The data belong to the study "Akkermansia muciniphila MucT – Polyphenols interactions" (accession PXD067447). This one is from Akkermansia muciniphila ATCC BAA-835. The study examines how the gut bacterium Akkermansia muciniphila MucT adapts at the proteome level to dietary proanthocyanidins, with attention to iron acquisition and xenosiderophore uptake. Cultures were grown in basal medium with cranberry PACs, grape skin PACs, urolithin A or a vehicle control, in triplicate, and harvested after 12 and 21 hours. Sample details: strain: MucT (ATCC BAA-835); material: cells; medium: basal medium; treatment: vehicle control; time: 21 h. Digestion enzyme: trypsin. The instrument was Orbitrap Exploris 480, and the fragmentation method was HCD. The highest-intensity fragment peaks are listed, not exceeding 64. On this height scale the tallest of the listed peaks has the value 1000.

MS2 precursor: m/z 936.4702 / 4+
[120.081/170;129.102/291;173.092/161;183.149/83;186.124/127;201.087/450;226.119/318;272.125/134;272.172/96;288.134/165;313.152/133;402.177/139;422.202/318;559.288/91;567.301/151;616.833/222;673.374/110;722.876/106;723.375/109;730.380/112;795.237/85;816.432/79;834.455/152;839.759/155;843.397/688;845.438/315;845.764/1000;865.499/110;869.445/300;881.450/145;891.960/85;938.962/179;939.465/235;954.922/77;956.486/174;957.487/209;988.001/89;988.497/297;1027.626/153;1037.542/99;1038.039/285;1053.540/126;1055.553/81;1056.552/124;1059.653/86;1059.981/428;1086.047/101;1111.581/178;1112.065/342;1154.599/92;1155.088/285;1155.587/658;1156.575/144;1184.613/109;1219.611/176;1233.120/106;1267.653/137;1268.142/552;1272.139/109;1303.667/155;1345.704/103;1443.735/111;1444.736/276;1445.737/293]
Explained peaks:
y8	843.40
y8^2	422.20
y9 +I	956.49
y10 +P	1053.54
y16^2	891.96
b2 +EA	201.09
b7	834.46
b10^2 +PVC	567.30
b11^2 +V	616.83
b12^2 +L	673.37
b23^2	1272.14
b24^2 +F	1345.70
y9-NH3	939.47
b7-H2O	816.43
a2	173.09
internal-PKEIDF	730.38
F immonium	120.08
y9 M+1	957.49
Interpretation: EAHRLNIPVCVLVDTNADPKEIDFPIPGNDDAVR
P(correct): 90%
Modified residues: none; Elemental formula: C163H260N46O53S; Calculated mass: 3741.8785 Da; Precursor mass error: -7.1 ppm; Explained intensity: 28%; Cleavages seen: 10 of 33; Order not shown by the fragments: E1-A2, H3-I7, P8-C10, V13-D18, P19-D23, P27-R34